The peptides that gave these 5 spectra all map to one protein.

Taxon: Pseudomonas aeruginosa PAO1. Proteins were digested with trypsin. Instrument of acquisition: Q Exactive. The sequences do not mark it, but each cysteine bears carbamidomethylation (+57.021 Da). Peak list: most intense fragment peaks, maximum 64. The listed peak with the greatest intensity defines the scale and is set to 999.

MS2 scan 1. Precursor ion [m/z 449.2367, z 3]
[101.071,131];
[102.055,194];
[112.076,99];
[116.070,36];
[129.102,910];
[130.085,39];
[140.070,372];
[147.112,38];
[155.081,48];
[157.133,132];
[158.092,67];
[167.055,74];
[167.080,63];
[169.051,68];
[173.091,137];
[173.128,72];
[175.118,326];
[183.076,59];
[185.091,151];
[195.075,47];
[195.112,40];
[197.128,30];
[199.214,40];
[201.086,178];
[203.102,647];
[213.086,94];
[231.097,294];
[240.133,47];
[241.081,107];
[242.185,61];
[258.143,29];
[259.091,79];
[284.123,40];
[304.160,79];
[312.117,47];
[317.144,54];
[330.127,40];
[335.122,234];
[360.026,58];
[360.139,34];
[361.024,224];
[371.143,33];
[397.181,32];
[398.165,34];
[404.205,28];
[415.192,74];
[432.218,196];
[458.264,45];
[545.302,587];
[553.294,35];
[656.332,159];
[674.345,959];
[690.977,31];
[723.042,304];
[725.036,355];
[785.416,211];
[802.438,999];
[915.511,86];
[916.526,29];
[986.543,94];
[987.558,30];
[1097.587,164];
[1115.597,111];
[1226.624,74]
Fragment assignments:
802.438	y6
674.345	y5
203.102	a2
545.302	y4
175.118	y1
231.097	b2
785.416	y6-17
432.218	y3
102.055	imm. E
201.086	int. EA
1097.587	y9-18
656.332	y5-18
173.091	int. EA-28
101.071	imm. Q
1115.597	y9
241.081	int. EE-18
213.086	b2-18
304.160	y2
259.091	int. EE
415.192	y3-17
1226.624	y10-18
158.092	y1-17
242.185	int. IK
183.076	int. EA-18
312.117	int. EEA-18
240.133	int. KE-18
458.264	y7^2+
330.127	int. EEA
360.139	b3
258.143	int. KE
Suggested sequence: TEEAIKELQER
Assignment confidence: confident, 99%

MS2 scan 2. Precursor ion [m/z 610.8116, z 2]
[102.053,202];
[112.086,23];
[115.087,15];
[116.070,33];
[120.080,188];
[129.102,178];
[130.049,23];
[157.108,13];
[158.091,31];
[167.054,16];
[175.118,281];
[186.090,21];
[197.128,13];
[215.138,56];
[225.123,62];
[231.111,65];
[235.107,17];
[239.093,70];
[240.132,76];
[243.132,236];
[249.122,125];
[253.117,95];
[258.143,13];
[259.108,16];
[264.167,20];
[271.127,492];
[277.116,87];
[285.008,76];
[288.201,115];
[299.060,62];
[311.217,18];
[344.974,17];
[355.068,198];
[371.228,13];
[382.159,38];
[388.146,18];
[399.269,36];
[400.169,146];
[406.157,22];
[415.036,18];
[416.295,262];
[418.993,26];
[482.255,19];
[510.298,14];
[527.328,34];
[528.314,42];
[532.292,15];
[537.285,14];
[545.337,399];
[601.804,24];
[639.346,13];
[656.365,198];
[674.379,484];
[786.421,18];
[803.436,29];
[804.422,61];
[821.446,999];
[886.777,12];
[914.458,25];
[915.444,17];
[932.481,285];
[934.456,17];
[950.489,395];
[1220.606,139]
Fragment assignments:
821.446	y6
271.127	b2
674.379	y5
545.337	y4
950.489	y7
932.481	y7-18
175.118	y1
416.295	y3
243.132	a2
656.365	y5-18
120.080	imm. F
400.169	b3
1220.606	precursor
249.122	int. EF-28
288.201	y2
253.117	b2-18
277.116	int. EF
240.132	int. EK-18
804.422	y6-17
528.314	y4-17
382.159	b3-18
399.269	y3-17
527.328	y4-18
158.091	y1-17
803.436	y6-18
601.804	precursor-18^2+
112.086	imm. R-17
130.049	a1
406.157	int. EFE
264.167	y4-18^2+
388.146	int. EFE-18
259.108	int. EF-18
532.292	y8^2+
371.228	int. EKL
157.108	y1-18
258.143	int. EK
Suggested sequence: (+27.99)-ELEFEEKLR
Assignment confidence: fairly confident, 90%

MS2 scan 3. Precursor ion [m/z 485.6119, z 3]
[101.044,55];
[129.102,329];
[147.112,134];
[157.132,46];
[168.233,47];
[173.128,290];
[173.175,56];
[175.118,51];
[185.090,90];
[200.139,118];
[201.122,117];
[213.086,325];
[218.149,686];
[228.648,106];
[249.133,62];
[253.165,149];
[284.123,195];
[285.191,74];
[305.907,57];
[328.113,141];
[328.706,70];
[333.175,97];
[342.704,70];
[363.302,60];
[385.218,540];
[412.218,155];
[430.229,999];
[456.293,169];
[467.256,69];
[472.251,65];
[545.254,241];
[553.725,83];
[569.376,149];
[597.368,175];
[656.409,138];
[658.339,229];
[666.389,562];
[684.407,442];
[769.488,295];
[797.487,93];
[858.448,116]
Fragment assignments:
430.229	y4
218.149	y2
666.389	b6-18
385.218	b3
684.407	b6
129.102	y1-18
213.086	int. DP
769.488	a7
545.254	y5
658.339	y6
284.123	int. PDA
597.368	b5
412.218	y4-18
569.376	a5
253.165	b2-17
328.113	int. DPD
656.409	a6
147.112	y1
200.139	y2-18
201.122	y2-17
858.448	y8
333.175	y3
797.487	b7
185.090	int. DP-28
342.704	b6^2+
467.256	b4-17
Suggested sequence: LRDVISLLDPDAK
Assignment confidence: confident, 99%

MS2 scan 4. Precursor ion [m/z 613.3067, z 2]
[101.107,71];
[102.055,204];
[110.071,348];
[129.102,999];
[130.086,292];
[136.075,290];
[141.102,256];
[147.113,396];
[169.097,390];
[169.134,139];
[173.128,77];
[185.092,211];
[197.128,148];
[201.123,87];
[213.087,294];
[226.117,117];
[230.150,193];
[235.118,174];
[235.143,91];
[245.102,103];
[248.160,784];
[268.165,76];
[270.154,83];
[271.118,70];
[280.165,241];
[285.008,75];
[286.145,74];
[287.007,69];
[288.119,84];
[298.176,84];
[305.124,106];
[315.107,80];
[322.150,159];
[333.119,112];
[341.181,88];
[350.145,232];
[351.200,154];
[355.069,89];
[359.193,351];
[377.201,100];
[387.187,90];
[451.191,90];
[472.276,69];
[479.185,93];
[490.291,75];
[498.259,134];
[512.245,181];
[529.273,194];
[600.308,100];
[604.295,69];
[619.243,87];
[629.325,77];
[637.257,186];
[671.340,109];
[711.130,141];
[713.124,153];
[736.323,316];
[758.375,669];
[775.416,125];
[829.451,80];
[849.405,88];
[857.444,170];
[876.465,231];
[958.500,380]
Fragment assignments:
129.102	y1-18
248.160	y2
147.113	y1
359.193	y3-18
110.071	imm. H
736.323	b7
213.087	b2
130.086	y1-17
350.145	b3
876.465	y8
185.092	a2
102.055	imm. E
230.150	y2-18
637.257	b6
235.118	int. PH
322.150	a3
498.259	y9-18^2+
775.416	y7
333.119	b3-17
377.201	y3
387.187	int. TGEV
451.191	b4
849.405	b8
619.243	b6-18
288.119	int. TGE
490.291	y4
101.107	imm. K
604.295	precursor-18^2+
472.276	y4-18
Suggested sequence: N(+0.98)PHTGEVIETK
Assignment confidence: confident, 98%

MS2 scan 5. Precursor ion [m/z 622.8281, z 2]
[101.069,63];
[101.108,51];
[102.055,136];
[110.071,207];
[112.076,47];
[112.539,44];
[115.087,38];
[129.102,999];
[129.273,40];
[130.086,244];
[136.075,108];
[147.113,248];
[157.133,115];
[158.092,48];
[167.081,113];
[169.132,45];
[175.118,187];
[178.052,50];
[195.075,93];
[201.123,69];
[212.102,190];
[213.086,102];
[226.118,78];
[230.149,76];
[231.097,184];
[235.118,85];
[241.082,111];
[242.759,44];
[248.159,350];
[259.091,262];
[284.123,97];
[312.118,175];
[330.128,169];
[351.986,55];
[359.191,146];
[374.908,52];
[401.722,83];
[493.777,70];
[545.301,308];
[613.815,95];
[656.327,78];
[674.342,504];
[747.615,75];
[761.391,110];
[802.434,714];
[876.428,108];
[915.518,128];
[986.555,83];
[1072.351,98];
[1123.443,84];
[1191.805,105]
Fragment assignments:
802.434	y6
674.342	y5
545.301	y4
259.091	b2
175.118	y1
231.097	a2
312.118	b3-18
330.128	b3
102.055	a1
915.518	y7
241.082	b2-18
613.815	precursor-18^2+
986.555	y8
401.722	y6^2+
656.327	y5-18
493.777	y8^2+
101.069	imm. Q
101.108	imm. K
158.092	y1-17
Suggested sequence: EEAIKELQER
Assignment confidence: confident, 99%

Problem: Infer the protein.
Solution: MvaT (mvaT, Q9HW86).

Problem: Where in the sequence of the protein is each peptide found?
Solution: TEEAIKELQER (10-20), EEAIKELQER (11-20), ELEFEEKLR (33-41), LRDVISLLDPDAK (51-63), NPHTGEVIETK (87-97).

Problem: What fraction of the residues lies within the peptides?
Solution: They cover 44 of 124 residues (35%).